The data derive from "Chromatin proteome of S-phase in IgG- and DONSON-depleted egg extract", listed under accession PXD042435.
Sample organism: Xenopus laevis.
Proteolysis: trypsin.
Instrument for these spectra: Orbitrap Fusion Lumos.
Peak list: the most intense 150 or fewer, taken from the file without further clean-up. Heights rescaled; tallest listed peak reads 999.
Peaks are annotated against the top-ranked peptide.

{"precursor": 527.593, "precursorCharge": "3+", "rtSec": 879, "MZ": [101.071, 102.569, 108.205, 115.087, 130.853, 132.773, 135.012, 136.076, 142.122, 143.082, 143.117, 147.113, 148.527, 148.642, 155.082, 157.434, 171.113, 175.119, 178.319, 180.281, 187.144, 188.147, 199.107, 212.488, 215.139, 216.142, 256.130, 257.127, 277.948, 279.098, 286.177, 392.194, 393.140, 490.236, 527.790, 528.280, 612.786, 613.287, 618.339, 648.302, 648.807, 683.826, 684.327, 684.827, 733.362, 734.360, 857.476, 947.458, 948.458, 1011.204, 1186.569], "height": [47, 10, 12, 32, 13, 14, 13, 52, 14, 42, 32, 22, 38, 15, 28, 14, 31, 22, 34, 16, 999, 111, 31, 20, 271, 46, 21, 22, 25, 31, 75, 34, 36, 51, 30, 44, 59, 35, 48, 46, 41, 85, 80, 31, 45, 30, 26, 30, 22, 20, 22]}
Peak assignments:
187.144  a2+
215.139  b2+
188.147  a2+ isotope
683.826  y13++
684.327  y13++ isotope
286.177  b3+
612.786  y11++
136.076  imm(Y)
490.236  y4+
618.339  y5+
216.142  b2+ isotope
648.302  y12++
733.362  y6+
143.082  internal-AA
648.807  y12++ isotope
393.140  internal-GGYD
613.287  y11++ isotope
115.087  internal-AA-CO
279.098  internal-YD
684.827  y13++ 2nd isotope
947.458  y8+
734.360  y6+ isotope
175.119  y1+
948.458  y8+ isotope
257.127  internal-AAGG
Possible sequences: {"TLAAGGYDVDKNNSR": 0.99}
Mods: none; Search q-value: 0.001; Neutral mass: 1579.757 Da